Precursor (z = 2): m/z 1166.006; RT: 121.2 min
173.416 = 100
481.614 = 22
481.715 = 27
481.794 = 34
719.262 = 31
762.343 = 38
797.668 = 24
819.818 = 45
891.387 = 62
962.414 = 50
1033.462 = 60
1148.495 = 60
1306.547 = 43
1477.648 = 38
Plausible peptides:
#1 REDFDVEAADSAGNC[+58.0055]LDSLVF 90%
Modifications: carboxymethylation on C15; Calculated mass: 2330.0009 Da; Explained intensity: 62%; From protein: Complement C1s subcomponent (C1S, P09871); Protein's organism: Homo sapiens; Peptide ends: one end was not made by the enzyme
Annotation: b7 at 891.387, b10 at 1148.495, b9 at 1033.462, b8 at 962.414, b15^2 at 819.818, b12 at 1306.547, b6 at 762.343, b14 at 1477.648

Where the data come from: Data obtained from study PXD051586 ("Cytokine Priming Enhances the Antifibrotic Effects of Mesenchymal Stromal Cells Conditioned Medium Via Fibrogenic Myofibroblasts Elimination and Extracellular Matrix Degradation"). Taxon: Homo sapiens. Experimental condition: strain: adipose-derived mesenchymal stromal cells; material: conditioned medium; treatment: none (resting); extract: proteins retained on 3 kDa filter. Proteolysis was carried out with trypsin. Measured on Orbitrap Fusion.